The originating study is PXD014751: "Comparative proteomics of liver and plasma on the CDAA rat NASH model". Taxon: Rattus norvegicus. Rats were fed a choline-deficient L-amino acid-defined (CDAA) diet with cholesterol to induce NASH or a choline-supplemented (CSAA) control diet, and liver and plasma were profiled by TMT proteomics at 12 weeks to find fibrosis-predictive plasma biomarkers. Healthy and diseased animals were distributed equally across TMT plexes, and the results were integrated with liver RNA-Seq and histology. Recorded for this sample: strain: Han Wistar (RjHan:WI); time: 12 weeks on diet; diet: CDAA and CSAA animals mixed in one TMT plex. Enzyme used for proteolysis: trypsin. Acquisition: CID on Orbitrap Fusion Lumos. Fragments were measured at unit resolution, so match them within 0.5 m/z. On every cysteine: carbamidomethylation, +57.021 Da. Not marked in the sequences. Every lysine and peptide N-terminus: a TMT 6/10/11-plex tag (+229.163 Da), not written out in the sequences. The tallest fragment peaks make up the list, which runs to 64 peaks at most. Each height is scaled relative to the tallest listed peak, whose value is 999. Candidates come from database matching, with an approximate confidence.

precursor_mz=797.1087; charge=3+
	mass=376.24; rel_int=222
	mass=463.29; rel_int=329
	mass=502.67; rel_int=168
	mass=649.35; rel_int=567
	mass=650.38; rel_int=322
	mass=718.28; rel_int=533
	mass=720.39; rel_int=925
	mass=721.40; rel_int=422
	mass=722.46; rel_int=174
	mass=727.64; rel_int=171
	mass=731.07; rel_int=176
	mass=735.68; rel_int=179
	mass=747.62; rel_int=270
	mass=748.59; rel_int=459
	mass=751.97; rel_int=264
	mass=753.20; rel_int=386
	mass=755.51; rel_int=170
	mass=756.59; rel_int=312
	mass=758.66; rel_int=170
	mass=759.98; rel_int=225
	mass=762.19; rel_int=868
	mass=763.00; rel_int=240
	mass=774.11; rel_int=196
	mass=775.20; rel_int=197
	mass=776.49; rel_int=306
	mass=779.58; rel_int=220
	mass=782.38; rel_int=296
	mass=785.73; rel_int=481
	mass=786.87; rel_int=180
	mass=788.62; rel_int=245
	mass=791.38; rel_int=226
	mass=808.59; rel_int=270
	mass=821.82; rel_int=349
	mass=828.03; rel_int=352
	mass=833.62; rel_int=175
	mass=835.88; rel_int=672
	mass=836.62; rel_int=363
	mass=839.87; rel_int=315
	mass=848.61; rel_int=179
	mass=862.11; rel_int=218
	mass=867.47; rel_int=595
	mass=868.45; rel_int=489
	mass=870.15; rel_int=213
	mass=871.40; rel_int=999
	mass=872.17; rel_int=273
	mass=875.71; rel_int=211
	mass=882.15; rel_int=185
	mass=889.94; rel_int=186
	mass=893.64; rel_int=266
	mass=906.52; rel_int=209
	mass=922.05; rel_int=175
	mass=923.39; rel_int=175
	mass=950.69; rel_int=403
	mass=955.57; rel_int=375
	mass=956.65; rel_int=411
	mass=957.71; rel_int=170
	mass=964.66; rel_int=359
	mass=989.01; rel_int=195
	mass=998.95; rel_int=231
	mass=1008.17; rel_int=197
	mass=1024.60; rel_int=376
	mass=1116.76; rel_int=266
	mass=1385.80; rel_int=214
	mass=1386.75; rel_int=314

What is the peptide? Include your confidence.
LIALSIDSVEDHFAWSK (99%)

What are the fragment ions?
376.24 [y1], 463.29 [y2], 649.35 [y3], 718.28 [y10(2+)], 720.39 [y4], 721.40 [y4 M+1], 762.19 [b12(2+)], 791.38 [p-18(3+)], 835.88 [b13(2+)], 862.11 [b14-18(2+)], 867.47 [y5], 871.40 [b14(2+)], 875.71 [y13(2+)], 955.57 [b7], 1385.80 [b11]